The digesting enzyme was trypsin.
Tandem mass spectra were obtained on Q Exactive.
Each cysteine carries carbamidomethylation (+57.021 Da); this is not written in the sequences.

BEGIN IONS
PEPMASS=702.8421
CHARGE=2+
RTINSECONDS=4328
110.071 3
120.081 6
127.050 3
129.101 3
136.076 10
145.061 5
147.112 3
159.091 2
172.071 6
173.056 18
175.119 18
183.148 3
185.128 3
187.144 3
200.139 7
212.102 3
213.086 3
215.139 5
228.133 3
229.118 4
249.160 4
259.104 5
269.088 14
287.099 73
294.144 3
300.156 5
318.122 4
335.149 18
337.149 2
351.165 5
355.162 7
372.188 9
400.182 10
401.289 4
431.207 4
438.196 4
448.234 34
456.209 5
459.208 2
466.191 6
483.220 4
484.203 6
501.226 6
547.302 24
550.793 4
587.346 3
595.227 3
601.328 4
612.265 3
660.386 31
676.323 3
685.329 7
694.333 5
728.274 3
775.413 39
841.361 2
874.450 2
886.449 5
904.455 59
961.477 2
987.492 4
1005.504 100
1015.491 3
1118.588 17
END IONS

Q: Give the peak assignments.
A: {"175.119": "y1+", "335.149": "y2+", "448.234": "y3+", "547.302": "y4+", "660.386": "y5+", "775.413": "y6+", "904.455": "y7+", "1005.504": "y8+", "1118.588": "y9+", "173.056": "b2+", "287.099": "b3+", "400.182": "b4+", "501.226": "b5+", "318.122": "y2-NH3+", "431.207": "y3-NH3+", "886.449": "y7-H2O+", "987.492": "y8-H2O+", "550.793": "y9-H2O++", "269.088": "b3-H2O+", "483.220": "b5-H2O+", "484.203": "b5-NH3+", "612.265": "b6-H2O+", "728.274": "b7-NH3+", "841.361": "b8-NH3+", "145.061": "a2+", "259.104": "a3+", "372.188": "a4+", "694.333": "prec-NH3++", "172.071": "internal GN", "187.144": "internal LT-CO", "200.139": "internal NL-CO", "215.139": "internal LT", "228.133": "internal NL", "229.118": "internal DL", "459.208": "internal LTED"}

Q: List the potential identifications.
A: DGNLTEDLVLCR
Assignment confidence: secure, 99%